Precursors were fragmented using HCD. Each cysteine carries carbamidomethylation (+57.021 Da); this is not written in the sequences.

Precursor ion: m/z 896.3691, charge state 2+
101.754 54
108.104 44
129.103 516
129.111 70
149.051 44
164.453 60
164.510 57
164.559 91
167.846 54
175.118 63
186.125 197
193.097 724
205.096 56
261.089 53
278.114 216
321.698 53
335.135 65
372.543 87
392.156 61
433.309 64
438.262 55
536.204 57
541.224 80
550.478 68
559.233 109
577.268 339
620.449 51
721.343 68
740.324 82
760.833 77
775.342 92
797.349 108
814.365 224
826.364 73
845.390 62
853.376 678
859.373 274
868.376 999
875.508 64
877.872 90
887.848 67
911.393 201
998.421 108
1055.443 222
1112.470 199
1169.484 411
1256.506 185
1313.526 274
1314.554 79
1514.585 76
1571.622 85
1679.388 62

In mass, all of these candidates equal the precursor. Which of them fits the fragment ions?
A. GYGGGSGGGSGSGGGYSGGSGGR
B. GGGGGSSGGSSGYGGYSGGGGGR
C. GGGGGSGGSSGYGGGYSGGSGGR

Select A (GYGGGSGGGSGSGGGYSGGSGGR).

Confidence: 98%
Peak annotations: 193.097 [a2], 577.268 [y7], 1313.526 [y17], 1055.443 [y13], 278.114 [b3], 911.393 [y11], 1256.506 [y16], 998.421 [y12], 797.349 [y9], 1571.622 [y21], 740.324 [y8], 1514.585 [y20], 129.111 [Imm-R], 887.848 [precursor-NH3++], 335.135 [b4], 175.118 [y1], 392.156 [b5], 536.204 [b7]